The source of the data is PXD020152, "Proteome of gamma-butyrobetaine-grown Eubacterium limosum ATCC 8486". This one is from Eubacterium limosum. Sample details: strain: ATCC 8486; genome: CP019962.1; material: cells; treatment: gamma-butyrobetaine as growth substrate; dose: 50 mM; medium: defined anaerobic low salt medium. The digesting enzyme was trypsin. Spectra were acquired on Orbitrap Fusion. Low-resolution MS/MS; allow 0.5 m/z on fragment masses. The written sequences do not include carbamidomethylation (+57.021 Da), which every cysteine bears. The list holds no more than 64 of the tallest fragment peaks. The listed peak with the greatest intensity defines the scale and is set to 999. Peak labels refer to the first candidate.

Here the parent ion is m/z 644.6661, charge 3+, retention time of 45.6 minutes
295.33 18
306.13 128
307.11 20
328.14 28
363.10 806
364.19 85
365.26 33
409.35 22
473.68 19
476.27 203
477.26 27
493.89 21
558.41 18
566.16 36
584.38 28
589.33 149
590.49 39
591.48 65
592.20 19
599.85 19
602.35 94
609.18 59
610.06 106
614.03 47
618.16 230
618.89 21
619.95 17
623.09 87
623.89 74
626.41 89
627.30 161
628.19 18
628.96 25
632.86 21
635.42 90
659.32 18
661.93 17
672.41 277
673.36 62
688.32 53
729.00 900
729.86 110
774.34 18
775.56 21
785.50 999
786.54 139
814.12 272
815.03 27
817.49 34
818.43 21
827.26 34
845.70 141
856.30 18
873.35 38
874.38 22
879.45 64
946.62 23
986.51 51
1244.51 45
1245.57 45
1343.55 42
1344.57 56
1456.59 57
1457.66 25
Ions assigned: 306.13: y2; 363.10: y3; 364.19: y3 13C; 409.35: y7^2; 476.27: y4; 477.26: y4 13C; 493.89: b9^2; 589.33: y5; 590.49: y5 13C; 602.35: b5; 623.09: b11^2; 659.32: b6; 672.41: b12^2; 688.32: y6; 729.00: b13^2; 774.34: b7; 785.50: b14^2; 814.12: b15^2; 817.49: y7; 818.43: y7 13C; 845.70: y15^2; 873.35: b8; 874.38: b8 13C; 879.45: b16^2; 946.62: y8; 986.51: b9; 1244.51: b11; 1343.55: b12; 1456.59: b13; 1457.66: b13 13C
Assignment: LEMDLGDVIEEVILGMR, 0.99
Formula: C83H142N20O28S2
Monoisotopic mass: 1930.9744 Da
Precursor mass error: +1.1 ppm
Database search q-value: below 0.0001
Residues whose order the peaks leave open: L1-E2, M3-L5